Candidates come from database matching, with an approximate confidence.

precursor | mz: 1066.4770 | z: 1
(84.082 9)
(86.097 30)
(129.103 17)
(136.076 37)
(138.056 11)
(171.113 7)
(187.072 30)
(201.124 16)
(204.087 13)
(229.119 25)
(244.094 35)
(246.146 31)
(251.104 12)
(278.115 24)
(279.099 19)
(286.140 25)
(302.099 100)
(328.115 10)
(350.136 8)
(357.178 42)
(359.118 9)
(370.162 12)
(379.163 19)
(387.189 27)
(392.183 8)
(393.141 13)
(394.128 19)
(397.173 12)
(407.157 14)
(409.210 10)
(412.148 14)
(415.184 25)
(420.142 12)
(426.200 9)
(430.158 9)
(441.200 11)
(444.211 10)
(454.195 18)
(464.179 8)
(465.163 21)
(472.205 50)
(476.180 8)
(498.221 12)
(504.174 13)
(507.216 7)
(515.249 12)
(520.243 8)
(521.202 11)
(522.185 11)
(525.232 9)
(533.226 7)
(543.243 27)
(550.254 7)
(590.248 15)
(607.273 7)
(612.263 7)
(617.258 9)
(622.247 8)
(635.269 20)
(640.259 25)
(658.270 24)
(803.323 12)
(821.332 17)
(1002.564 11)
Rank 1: GEDLGADYNL
Estimated probability: 99%
Competing matches: none
Elemental formula: C45H67N11O19; Calculated mass: 1065.4615 Da; Mass error: +7.7 ppm; Share of listed intensity explained: 68%; Backbone bonds with an ion: 7 of 9; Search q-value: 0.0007; Protein: Fatty acid synthase (FASN, P49327); Protein positions: 2455-2464; Protein's organism: Homo sapiens; Measured neutral mass: 1065.470 Da; Residues whose order the peaks leave open: G1-E2, N9-L10
Ion assignments:
86.097: imm(L/I)
136.076: imm(Y)
171.113: internal LG
187.072: b2
201.124: internal DL-CO
229.119: internal DL
244.094: internal GAD
246.146: y2
251.104: internal DY-CO
278.115: internal YN
279.099: internal DY
286.140: internal DLG
302.099: b3
350.136: internal ADY
357.178: internal DLGA
387.189: a4
393.141: internal DYN
407.157: internal GADY
409.210: y3
415.184: b4
444.211: a5
454.195: b5-H2O
464.179: internal ADYN
472.205: b5
515.249: a6
525.232: b6-H2O
543.243: b6
635.269: y6-NH3
640.259: b7-H2O
658.270: b7
803.323: b8-H2O
821.332: b8

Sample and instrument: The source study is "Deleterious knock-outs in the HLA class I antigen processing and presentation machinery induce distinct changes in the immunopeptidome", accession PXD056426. Species sampled: Homo sapiens. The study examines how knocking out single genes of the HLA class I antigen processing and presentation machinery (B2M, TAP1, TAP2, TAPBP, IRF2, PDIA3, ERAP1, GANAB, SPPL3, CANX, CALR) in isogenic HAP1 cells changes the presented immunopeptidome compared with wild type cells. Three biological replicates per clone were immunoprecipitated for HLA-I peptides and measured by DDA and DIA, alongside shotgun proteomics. Recorded for this sample: strain: HAP1; material: cultured cells; extract: HLA class I immunopeptides (W6/32 immunoprecipitation). Was there a digestion step? No, the peptides were measured without protease treatment. The peptide ions were fragmented by HCD; the mass spectrometer was Q Exactive HF.